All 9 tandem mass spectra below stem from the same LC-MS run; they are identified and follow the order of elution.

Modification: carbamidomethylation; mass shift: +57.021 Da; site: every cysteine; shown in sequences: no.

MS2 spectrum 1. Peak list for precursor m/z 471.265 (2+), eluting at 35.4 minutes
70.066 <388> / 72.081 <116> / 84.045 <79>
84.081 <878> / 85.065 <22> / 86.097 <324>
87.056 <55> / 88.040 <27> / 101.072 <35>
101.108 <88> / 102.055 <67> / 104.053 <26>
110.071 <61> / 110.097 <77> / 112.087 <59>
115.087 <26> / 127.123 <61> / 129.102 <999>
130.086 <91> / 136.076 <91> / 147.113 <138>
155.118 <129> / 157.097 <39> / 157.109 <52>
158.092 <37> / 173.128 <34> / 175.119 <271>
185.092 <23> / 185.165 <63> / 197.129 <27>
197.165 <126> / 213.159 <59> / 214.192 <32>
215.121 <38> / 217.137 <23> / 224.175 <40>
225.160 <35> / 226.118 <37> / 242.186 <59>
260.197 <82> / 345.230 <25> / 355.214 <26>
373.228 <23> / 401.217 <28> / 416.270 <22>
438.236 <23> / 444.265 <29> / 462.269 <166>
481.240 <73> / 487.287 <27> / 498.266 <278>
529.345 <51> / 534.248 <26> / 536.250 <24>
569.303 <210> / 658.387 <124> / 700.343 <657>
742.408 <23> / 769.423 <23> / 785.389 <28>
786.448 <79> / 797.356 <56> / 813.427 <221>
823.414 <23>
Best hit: KIMAPPER, probability 99%
Marked peaks:
175.12	y1
401.22	y3
498.27	y4
569.30	y5
700.34	y6
813.43	y7
242.19	b2
373.23	b3
444.27	b4
157.11	y1-18
158.09	y1-17
481.24	y4-17
224.18	b2-18
225.16	b2-17
355.21	b3-18
101.11	a1
214.19	a2
345.23	a3
416.27	a4
70.07	Imm-P
84.05	Imm-E-18
84.08	Imm-K-17
86.10	Imm-L/I
102.06	Imm-E
104.05	Imm-M
112.09	Imm-R-17

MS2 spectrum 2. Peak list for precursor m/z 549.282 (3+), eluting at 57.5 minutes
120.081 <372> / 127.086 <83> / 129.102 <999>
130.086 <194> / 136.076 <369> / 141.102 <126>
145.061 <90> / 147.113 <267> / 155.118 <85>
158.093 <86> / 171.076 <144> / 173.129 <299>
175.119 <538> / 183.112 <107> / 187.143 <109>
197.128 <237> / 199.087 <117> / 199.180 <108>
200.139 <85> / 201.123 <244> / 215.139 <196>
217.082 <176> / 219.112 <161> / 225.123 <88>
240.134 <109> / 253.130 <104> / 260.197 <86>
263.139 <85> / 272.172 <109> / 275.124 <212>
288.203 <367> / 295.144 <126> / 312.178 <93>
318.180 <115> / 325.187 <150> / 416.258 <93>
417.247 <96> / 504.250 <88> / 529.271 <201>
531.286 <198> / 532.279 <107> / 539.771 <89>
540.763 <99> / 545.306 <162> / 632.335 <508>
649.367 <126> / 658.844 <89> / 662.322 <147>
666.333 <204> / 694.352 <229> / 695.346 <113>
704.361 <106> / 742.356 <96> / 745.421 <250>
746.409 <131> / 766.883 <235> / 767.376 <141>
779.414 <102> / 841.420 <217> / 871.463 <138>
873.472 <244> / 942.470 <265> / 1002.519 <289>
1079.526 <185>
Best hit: LSEGEKEQISEQLR, probability 99%
Marked peaks:
175.12	y1
288.20	y2
416.26	y3
545.31	y4
632.34	y5
745.42	y6
873.47	y7
1002.52	y8
658.84	y11^2
766.88	y13^2
201.12	b2
158.09	y1-17
183.11	b2-18
173.13	a2

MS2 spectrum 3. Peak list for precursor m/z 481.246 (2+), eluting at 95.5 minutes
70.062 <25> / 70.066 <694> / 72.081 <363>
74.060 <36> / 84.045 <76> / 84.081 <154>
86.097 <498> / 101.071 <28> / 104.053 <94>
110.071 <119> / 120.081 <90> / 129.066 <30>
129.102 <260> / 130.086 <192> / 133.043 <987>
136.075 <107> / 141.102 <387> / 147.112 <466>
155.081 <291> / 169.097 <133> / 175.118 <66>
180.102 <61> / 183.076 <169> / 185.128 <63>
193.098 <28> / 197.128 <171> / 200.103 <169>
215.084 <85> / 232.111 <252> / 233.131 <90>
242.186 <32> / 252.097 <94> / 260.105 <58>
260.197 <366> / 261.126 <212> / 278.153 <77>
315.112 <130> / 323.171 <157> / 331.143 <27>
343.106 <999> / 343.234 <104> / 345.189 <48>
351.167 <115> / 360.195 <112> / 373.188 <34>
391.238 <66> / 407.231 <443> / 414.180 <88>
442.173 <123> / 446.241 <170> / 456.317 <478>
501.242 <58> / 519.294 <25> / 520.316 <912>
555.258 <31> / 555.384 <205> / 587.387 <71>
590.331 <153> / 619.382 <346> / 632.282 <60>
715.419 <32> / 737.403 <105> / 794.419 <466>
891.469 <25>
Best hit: [-17.0265]-QACVLM[+15.9949]IK, probability 99%
Marked peaks:
147.11	y1
260.20	y2
407.23	y3
520.32	y4
619.38	y5
183.08	b2
343.11	b3
442.17	b4
555.26	b5
129.10	y1-18
130.09	y1-17
242.19	y2-18
343.23	y3-64
456.32	y4-64
555.38	y5-64
715.42	y6-64
84.05	a1
155.08	a2
315.11	a3
414.18	a4
232.11	internal-CV-28
233.13	internal-LM[+15.9949]-28
260.11	internal-CV
261.13	internal-LM[+15.9949]
331.14	internal-ACV
360.20	internal-VLM[+15.9949]
373.19	internal-CVL
72.08	Imm-V
84.08	Imm-K-17
86.10	Imm-L/I
101.07	Imm-Q
104.05	Imm-M
133.04	Imm-C(cam)

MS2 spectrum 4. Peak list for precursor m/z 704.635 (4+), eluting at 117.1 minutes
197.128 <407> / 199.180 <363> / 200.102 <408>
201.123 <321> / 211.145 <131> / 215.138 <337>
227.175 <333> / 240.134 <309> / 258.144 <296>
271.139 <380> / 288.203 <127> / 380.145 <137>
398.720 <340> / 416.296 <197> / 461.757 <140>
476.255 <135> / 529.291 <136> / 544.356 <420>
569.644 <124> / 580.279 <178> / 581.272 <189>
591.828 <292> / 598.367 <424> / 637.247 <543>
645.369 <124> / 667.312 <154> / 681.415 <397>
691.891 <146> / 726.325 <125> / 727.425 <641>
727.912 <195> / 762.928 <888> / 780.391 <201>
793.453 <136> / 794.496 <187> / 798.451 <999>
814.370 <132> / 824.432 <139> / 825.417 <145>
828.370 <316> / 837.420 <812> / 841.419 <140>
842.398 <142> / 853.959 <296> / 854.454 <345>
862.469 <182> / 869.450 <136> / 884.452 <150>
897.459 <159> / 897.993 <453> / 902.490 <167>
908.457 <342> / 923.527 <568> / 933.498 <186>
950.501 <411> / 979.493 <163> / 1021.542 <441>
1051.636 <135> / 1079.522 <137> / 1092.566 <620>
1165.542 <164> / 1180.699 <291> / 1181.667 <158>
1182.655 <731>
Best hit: GISLSHQNLAAQAAATTEKELHQLKR, probability 99%
Marked peaks:
416.30	y3
544.36	y4
681.42	y5
794.50	y6
1051.64	y8
691.89	y11^2
762.93	y13^2
798.45	y14^2
862.47	y15^2
897.99	y16^2
258.14	b3
837.42	b8
950.50	b9
1021.54	b10
1092.57	b11
853.96	y15-17^2
240.13	b3-18
200.10	internal-AQ
201.12	internal-IS
271.14	internal-AAQ
854.45	y15-17^2+i

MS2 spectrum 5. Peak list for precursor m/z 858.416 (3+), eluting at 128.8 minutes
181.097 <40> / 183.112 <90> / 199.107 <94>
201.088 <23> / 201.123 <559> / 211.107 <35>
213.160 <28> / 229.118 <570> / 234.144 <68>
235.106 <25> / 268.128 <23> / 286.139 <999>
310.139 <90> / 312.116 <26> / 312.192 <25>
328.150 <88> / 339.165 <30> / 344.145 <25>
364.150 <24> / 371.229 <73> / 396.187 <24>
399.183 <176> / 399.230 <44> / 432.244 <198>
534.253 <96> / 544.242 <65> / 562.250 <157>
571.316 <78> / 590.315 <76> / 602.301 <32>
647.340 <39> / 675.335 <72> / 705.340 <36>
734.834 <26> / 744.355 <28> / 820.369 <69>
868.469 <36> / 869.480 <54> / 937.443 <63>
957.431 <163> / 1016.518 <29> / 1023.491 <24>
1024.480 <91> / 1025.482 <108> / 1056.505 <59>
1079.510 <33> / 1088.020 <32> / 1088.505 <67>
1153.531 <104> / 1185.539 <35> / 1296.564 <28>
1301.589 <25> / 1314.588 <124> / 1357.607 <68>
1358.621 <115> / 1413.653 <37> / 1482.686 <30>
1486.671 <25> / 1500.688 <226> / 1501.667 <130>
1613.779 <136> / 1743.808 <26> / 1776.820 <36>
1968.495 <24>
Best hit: DLGLPTEAYISVEEVHDDGTPTSK, probability 99%
Marked peaks:
234.14	y2
432.24	y4
590.32	y6
705.34	y7
820.37	y8
957.43	y9
1056.51	y10
1185.54	y11
1314.59	y12
1413.65	y13
1500.69	y14
1613.78	y15
1776.82	y16
1088.02	y20^2
229.12	b2
286.14	b3
399.23	b4
1296.56	y12-18
1482.69	y14-18
1079.51	y20-17^2
211.11	b2-18
268.13	b3-18
201.12	a2
371.23	a4
181.10	internal-PT-18
199.11	internal-PT
201.09	internal-EA
235.11	internal-AY
310.14	internal-PTE-18
312.19	internal-LPT
328.15	internal-PTE
364.15	internal-EAY
562.25	internal-PTEAY
675.34	internal-PTEAYI

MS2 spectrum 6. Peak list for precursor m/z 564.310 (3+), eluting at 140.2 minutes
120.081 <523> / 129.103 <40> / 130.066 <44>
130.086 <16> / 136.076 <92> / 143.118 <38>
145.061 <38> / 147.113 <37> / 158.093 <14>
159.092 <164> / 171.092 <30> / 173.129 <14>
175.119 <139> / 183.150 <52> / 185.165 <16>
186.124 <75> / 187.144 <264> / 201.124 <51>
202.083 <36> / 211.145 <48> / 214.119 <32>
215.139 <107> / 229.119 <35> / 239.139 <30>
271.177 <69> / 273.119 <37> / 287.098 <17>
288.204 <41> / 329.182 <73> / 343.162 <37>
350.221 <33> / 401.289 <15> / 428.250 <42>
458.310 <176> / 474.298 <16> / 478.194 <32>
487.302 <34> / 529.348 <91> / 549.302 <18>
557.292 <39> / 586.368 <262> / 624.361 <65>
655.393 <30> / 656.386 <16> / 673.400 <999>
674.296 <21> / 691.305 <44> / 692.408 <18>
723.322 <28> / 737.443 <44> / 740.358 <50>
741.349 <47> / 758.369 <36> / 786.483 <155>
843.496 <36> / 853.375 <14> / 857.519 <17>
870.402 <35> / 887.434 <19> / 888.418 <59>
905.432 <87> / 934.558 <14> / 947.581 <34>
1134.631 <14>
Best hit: TLNVESNFISGAGILR, probability 99%
Marked peaks:
175.12	y1
288.20	y2
401.29	y3
458.31	y4
529.35	y5
586.37	y6
673.40	y7
786.48	y8
1134.63	y11
215.14	b2
329.18	b3
428.25	b4
557.29	b5
758.37	b7
905.43	b8
158.09	y1-17
271.18	y2-17
655.39	y7-18
740.36	b7-18
741.35	b7-17
887.43	b8-18
888.42	b8-17
187.14	a2
145.06	internal-SG
173.13	internal-IS-28
186.12	internal-NV-28
201.12	internal-IS
202.08	internal-SN
214.12	internal-NV
229.12	internal-VE
273.12	internal-SGAG
343.16	internal-NVE
478.19	internal-ESNF
120.08	Imm-F

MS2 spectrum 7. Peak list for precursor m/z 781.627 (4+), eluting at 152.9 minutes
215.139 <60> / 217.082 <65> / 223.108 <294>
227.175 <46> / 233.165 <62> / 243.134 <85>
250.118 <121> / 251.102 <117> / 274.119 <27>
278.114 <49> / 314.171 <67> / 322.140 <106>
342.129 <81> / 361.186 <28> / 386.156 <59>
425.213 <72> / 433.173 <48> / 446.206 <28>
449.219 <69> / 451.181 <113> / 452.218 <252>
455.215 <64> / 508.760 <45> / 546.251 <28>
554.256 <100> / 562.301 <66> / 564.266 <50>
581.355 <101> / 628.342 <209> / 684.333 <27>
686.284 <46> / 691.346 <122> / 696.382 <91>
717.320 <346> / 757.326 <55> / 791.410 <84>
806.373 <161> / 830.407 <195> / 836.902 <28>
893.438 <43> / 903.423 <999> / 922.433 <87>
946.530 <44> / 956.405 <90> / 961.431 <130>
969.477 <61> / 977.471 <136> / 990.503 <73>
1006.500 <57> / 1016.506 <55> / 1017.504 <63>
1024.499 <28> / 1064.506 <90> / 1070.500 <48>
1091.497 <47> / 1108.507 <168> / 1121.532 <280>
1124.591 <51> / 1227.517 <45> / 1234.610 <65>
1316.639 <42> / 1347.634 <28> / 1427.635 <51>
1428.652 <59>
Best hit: SYAEIEQTITLDHSEGFSVLPDELCAAK, probability 90%
Marked peaks:
449.22	y4
562.30	y5
691.35	y6
806.37	y7
903.42	y8
452.22	y8^2
1016.51	y9
508.76	y9^2
251.10	b2
322.14	b3
451.18	b4
564.27	b5
961.43	b17^2
433.17	b4-18
546.25	b5-18
1017.50	b9-18
1347.63	b12-17
223.11	a2
215.14	internal-TI
217.08	internal-SE
243.13	internal-EI
314.17	internal-AEI
342.13	internal-PDE
455.22	internal-LPDE
686.28	internal-PDELCA

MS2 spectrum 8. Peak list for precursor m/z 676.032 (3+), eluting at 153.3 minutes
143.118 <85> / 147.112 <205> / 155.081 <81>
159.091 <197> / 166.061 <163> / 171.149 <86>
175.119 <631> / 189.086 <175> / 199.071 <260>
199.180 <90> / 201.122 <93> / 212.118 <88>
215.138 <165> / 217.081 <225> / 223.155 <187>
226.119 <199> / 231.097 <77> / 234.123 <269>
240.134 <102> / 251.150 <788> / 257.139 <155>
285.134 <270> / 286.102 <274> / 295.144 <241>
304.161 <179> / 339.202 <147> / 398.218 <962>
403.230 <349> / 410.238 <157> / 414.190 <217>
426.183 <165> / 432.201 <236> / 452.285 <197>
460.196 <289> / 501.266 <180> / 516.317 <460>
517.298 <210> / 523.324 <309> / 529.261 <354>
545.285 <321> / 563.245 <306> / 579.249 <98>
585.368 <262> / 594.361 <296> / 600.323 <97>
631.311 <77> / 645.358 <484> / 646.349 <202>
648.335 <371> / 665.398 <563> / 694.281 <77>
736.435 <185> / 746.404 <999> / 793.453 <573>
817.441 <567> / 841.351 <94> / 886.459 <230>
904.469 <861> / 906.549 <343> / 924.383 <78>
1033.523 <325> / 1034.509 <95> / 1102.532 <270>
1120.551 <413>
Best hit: APGALLAAAGLSESATEIVER, probability 98%
Marked peaks:
175.12	y1
304.16	y2
403.23	y3
516.32	y4
645.36	y5
746.40	y6
817.44	y7
904.47	y8
1033.52	y9
1120.55	y10
226.12	b3
410.24	b5
523.32	b6
594.36	b7
665.40	b8
736.44	b9
793.45	b10
906.55	b11
886.46	y8-18
1102.53	y10-18
155.08	internal-PG
189.09	internal-SE-28
199.07	internal-SE-18
201.12	internal-LS
217.08	internal-SE
231.10	internal-TE
339.20	internal-PGAL
452.29	internal-PGALL

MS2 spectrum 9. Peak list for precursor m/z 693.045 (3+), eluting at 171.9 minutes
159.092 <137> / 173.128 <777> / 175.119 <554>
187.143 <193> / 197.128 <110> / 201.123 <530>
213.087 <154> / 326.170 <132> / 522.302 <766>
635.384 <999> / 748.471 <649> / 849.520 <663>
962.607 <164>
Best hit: SLSNPDIASETLTLLSFLR, probability 90%
Marked peaks:
175.12	y1
522.30	y4
635.38	y5
748.47	y6
849.52	y7
962.61	y8
201.12	b2
173.13	a2
213.09	internal-PD
326.17	internal-PDI

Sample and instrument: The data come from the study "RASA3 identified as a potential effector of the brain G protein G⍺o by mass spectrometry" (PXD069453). The sample is from Mus musculus. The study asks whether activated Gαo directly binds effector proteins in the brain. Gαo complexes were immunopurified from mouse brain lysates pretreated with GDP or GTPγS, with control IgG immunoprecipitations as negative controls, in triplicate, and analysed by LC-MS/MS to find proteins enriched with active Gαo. The digestion used trypsin. For these measurements the instrument was Q Exactive Plus.